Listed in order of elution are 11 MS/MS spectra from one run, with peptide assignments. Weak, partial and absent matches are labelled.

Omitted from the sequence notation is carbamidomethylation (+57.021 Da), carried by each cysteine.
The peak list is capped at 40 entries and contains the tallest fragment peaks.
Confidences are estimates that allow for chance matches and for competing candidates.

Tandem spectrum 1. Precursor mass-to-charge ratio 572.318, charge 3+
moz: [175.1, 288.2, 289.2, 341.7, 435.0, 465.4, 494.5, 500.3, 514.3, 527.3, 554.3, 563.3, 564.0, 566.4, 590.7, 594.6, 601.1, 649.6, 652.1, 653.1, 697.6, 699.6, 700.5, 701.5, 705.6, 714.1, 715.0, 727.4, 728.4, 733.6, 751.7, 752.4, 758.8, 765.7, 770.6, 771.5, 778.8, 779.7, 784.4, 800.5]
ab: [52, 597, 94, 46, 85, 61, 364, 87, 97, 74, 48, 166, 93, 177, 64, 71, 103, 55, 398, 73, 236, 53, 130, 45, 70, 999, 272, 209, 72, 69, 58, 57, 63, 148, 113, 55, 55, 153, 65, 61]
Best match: RQLEAEGLFRPELR with an M+1 precursor (firm, 99%)
Cleavages seen: 8 of 13
Measured neutral mass: 1713.932 Da (M+1 peak)
Order not shown by the fragments: Q2-E4, A5-E6, L8-R10
Peak annotations:
175.1,y1 +R
288.2,y2 +L
514.3,y4 +PE
494.5,y8++
594.6,y10++ +AE
779.7,y13++ +QLE
527.3,b4
727.4,b6 +AE
784.4,b7 +G
601.1,b10++ +LFR
649.6,b11++ +P
714.1,b12++ +E
800.5,y6-NH3
770.6,b13++ or y13-H2O++
566.4,precursor-H2O+++
728.4,b6 isotope

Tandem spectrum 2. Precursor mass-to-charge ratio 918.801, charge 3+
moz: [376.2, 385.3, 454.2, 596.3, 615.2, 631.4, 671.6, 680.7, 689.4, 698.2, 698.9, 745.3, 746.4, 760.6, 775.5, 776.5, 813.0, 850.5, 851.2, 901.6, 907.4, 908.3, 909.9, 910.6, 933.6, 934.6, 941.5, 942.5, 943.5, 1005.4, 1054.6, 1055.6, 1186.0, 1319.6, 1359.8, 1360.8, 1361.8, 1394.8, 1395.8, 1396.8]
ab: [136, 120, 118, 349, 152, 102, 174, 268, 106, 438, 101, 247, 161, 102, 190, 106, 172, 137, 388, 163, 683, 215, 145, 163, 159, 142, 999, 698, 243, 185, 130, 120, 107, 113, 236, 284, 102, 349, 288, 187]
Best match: RLDGPHVSAPDTLPQDLPVGGPGCAAR with an M+1 precursor (good, 90%)
Cleavages seen: 8 of 26
Measured neutral mass: 2753.381 Da (M+1 peak)
Order not shown by the fragments: R1-D3, G4-V7, S8-A9, P10-L13, P14-D16, P18-V19, P22-R27
Peak annotations:
631.4,y6
745.3,y8 +GG
941.5,y10 +PV
1054.6,y11 +L
1394.8,y14 +PQD
698.2,y14++
385.3,b3 +RLD
775.5,b7
933.6,b9 +SA
1359.8,b13
680.7,b13++
454.2,b13+++
850.5,b16++ +PQD
907.4,b17++ +L
1005.4,b19++ +PV
671.6,b13-H2O++
776.5,b7 isotope
942.5,y10 isotope
1395.8,y14 isotope

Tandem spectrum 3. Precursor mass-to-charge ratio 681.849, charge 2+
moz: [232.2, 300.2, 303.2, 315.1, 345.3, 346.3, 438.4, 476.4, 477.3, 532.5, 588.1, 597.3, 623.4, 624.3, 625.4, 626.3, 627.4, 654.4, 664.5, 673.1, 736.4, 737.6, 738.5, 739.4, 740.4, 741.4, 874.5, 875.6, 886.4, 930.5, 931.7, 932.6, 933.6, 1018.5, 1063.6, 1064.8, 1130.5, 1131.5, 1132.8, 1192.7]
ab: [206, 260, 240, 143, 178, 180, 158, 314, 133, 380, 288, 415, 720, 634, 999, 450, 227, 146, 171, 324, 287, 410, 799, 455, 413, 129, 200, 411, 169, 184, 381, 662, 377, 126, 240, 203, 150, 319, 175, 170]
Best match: GIEMGHIFMLGR with an M+2 precursor (firm, 98%)
Cleavages seen: 7 of 11
Measured neutral mass: 1361.683 Da (M+2 peak)
Order not shown by the fragments: G1-E3, G5-H6, G11-R12
Peak annotations:
232.2,y2 +GR
345.3,y3 +L
476.4,y4 +M
623.4,y5 +F
736.4,y6 +I
930.5,y8 +GH
300.2,b3 +GIE
625.4,b6 +MGH
738.5,b7 +I
477.3,y4 isotope
626.3,b6 isotope
739.4,b7 isotope

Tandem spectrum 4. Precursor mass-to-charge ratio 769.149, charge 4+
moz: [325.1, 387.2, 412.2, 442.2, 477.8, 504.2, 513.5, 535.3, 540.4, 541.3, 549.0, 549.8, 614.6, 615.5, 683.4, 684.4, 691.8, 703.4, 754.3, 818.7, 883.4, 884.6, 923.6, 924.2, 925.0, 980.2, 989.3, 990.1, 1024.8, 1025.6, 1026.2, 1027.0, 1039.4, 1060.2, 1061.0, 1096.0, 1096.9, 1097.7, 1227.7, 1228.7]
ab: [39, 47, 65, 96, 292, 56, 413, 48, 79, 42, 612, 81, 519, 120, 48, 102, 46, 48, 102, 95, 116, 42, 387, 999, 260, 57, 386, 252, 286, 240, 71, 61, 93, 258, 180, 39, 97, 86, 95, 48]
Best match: RPASLSAAEAAAMPLTSITAWEGLHDHLR with an M+1 precursor (good, 90%)
Cleavages seen: 11 of 28
Measured neutral mass: 3072.567 Da (M+1 peak)
Order not shown by the fragments: R1-A3, L5-A7, P14-L15, T16-H25, D26-R29
Peak annotations:
540.4,y4
818.7,y14++
923.6,y16++ +PL
989.3,y17++ +M
1024.8,y18++ +A
1060.2,y19++ +A
1096.0,y20++ +A
325.1,b3 +RPA
412.2,b4 +S
683.4,b7 +LSA
754.3,b8 +A
883.4,b9 +E
442.2,b9++
477.8,b10++ +A
513.5,b11++ +A
1096.9,b12 +A
549.0,b12++
1227.7,b13 +M
614.6,b13++
980.2,y17-H2O++
884.6,b9 isotope
1228.7,b13 isotope

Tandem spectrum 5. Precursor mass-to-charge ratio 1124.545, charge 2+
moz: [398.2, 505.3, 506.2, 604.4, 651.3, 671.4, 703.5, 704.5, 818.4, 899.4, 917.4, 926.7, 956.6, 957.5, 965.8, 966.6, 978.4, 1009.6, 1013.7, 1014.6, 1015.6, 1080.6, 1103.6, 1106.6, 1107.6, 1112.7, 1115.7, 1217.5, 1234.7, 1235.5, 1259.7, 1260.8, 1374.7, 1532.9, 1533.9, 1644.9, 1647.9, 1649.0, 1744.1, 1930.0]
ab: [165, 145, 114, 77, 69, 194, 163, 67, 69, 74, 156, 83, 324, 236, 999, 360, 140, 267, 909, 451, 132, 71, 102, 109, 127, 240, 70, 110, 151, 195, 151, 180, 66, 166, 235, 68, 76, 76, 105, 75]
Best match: WMPNADGTDFVGPGVVVGATEK with an M+1 precursor (good, 90%); else WMPN(deam)ADGTDFVGPGVVVGATEK (speculative, 5%)
Deamidation and a 13C precursor both add about 1 Da.
Cleavages seen: 12 of 21
Measured neutral mass: 2247.075 Da (M+1 peak)
Order not shown by the fragments: W1-M2, N4-A5, G7-T8, P13-V15, G18-K22
Peak annotations under the best match:
505.3,y5
604.4,y6 +V
703.5,y7 +V
956.6,y10 +PGV
1013.7,y11 +G
1112.7,y12 +V
1259.7,y13 +F
1374.7,y14 +D
1532.9,y16 +GT
1647.9,y17 +D
917.4,y19++ +NA
1930.0,y20 +P
965.8,y20++
1234.7,b11
398.2,b3-NH3
1217.5,b11-NH3
1107.6,a10
704.5,y7 isotope
957.5,y10 isotope
1014.6,y11 isotope
1649.0,y17 isotope

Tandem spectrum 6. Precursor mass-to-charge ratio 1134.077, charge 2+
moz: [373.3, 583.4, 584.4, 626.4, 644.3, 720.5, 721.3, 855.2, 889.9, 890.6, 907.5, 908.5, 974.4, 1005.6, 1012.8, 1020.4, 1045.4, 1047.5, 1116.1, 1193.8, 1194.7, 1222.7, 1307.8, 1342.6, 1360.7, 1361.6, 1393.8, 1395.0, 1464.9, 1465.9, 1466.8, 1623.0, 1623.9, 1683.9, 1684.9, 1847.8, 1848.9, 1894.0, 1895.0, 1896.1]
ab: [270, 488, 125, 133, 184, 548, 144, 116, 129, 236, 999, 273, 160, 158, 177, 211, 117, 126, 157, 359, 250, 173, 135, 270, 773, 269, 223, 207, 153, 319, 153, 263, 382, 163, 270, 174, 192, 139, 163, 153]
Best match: GWGPFVSAASLGMDAVHPIPTR with an M+1 precursor (good, 90%)
Cleavages seen: 9 of 21
Measured neutral mass: 2266.139 Da (M+1 peak)
Order not shown by the fragments: G1-V6, S7-A8, S10-L11, G12-M13, A15-V16, P18-I19, P20-R22
Peak annotations:
373.3,y3 +PTR
583.4,y5 +PI
720.5,y6 +H
890.6,y8 +AV
1005.6,y9 +D
1193.8,y11 +GM
1393.8,y13 +SL
1464.9,y14 +A
1623.0,y16 +SA
644.3,b6
1683.9,b17
1894.0,b19 +PI
626.4,b6-H2O
584.4,y5 isotope
721.3,y6 isotope
1194.7,y11 isotope
1395.0,y13 isotope
1895.0,b19 isotope

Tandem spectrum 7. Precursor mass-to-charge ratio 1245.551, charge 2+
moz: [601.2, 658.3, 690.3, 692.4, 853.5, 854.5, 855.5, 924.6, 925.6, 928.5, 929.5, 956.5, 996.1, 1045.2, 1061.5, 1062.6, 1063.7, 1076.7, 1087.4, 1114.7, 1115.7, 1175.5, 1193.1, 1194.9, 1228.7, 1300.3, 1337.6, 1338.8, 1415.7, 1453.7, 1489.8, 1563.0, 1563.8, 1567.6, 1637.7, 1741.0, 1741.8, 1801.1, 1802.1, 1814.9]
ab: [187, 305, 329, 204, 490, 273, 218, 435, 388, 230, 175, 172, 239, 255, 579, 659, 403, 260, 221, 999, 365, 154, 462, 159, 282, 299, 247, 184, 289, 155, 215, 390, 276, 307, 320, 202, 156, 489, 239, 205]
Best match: FDAGPDFSAEDYLHAYGLTDER with an M+1 precursor (good, 90%)
Cleavages seen: 5 of 21
Measured neutral mass: 2489.087 Da (M+1 peak)
Order not shown by the fragments: F1-D11, Y12-L13, G17-R22
Peak annotations:
690.3,y6
853.5,y7 +Y
924.6,y8 +A
1061.5,y9 +H
1337.6,y11 +YL
854.5,y7 isotope
1338.8,y11 isotope

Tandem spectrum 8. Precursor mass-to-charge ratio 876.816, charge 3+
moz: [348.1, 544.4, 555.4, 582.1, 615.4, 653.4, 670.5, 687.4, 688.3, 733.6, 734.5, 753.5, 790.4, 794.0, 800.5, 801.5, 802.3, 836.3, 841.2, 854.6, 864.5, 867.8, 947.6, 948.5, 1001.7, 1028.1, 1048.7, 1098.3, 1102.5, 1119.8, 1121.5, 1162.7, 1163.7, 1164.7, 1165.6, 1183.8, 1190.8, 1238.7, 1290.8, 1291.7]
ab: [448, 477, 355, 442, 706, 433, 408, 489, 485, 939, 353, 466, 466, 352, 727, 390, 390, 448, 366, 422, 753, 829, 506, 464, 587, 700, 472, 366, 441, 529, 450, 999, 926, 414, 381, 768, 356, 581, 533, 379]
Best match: LTDPAQLGDKVVVQ(deam)GGTFLNDAVLR with an M+1 precursor (tentative, 60%); else LTDPAQLGDKVVVQGGTFLNDAVLR with an M+2 precursor (speculative, 20%); else LTDPAQ(deam)LGDKVVVQGGTFLNDAVLR with an M+1 precursor (speculative, 10%); else something unlisted (speculative, 10%)
Deamidation and a 13C precursor both add about 1 Da.
Measured neutral mass: 2627.426 Da (M+1 peak)
Peak annotations under the best match:
687.4,y6
800.5,y7 +L
947.6,y8 +F
1048.7,y9 +T
1162.7,y11 +GG
1001.7,y19++
733.6,b14++
790.4,b16++ +GG
841.2,b17++ +T
1028.1,b20++ +FLN
1121.5,b22++ +DA
801.5,y7 isotope
1163.7,y11 isotope

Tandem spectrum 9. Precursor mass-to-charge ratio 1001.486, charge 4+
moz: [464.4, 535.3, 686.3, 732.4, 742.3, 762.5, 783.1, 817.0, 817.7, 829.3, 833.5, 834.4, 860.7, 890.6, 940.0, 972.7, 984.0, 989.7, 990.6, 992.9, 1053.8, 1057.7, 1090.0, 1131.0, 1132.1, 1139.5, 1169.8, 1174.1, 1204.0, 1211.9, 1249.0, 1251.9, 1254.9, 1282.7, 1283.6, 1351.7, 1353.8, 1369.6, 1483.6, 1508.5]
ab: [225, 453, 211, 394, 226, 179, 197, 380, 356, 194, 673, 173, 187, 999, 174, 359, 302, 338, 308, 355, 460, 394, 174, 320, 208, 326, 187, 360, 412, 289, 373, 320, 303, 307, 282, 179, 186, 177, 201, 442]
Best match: LQQIMDDIHDNCIQTADLYGHPGDYVVGANIAGFIK with an M+1 precursor (fair, 80%); else LQQIMDDIHDNCIQ(deam)TADLYGHPGDYVVGANIAGFIK (speculative, 5%); else something unlisted (speculative, 15%)
Deamidation and a 13C precursor both add about 1 Da.
Measured neutral mass: 4001.915 Da (M+1 peak)
Peak annotations under the best match:
464.4,y4
535.3,y5 +A
762.5,y7 +NI
833.5,y8 +A
890.6,y9 +G
989.7,y10 +V
1251.9,y12 +YV
940.0,y18++
1139.5,y22++
1204.0,y23++ +Q
1174.1,y32+++
1211.9,y33+++ +I
1483.6,b12
742.3,b12++
860.7,b22+++
1053.8,y20++ or y29+++
834.4,y8 isotope

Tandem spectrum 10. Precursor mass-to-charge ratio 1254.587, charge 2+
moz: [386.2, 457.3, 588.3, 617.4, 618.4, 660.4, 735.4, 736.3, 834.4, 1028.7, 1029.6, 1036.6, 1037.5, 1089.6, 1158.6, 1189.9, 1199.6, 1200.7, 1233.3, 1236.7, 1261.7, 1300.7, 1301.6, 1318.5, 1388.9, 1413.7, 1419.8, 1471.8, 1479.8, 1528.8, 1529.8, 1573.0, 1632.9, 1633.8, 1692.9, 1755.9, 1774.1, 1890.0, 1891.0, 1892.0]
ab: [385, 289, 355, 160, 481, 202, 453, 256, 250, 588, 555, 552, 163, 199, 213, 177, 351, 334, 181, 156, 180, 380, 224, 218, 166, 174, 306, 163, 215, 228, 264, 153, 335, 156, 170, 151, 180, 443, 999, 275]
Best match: FLNDQPTYDLTYSDVFMAPNR with an M+1 precursor (firm, 99%)
Cleavages seen: 11 of 20
Measured neutral mass: 2507.159 Da (M+1 peak)
Order not shown by the fragments: F1-Q5, P6-Y8, S13-D14, P19-R21
Peak annotations:
386.2,y3 +PNR
457.3,y4 +A
588.3,y5 +M
735.4,y6 +F
834.4,y7 +V
1036.6,y9 +SD
1199.6,y10 +Y
1300.7,y11 +T
1413.7,y12 +L
1528.8,y13 +D
1890.0,y16 +PTY
618.4,b5
1471.8,b12
1755.9,b15-NH3
736.3,y6 isotope
1037.5,y9 isotope
1200.7,y10 isotope
1301.6,y11 isotope
1529.8,y13 isotope

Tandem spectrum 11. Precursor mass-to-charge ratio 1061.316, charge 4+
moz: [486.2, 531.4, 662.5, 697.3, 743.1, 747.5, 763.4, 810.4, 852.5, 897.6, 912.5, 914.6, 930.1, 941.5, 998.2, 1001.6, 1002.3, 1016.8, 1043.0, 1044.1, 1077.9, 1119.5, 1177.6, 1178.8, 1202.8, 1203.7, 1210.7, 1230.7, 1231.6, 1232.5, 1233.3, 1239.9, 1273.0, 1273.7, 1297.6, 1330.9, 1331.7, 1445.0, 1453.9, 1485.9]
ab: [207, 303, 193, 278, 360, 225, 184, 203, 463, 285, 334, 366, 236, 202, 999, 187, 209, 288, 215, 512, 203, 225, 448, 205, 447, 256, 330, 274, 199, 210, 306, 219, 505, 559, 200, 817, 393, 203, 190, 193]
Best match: VLMLSTNNILKPADGRPVALPSHEMIIGAYYLTMALDGR with an M+1 precursor (tentative, 55%); else something unlisted (tentative, 45%)
Measured neutral mass: 4241.235 Da (M+1 peak)
Peak annotations:
531.4,y5
662.5,y6 +M
763.4,y7 +T
1202.8,y10 +YYL
1273.7,y11 +A
1330.9,y12 +G
852.5,b24+++
1210.7,b11-NH3 or y22++
1203.7,y10 isotope
1331.7,y12 isotope

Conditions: The sample material stems from Cutibacterium granulosum DSM 20700. Digestion protease: trypsin. Note that the data were acquired on Orbitrap Fusion Lumos with CID fragmentation. The fragment scans are low resolution (about ±0.5 m/z).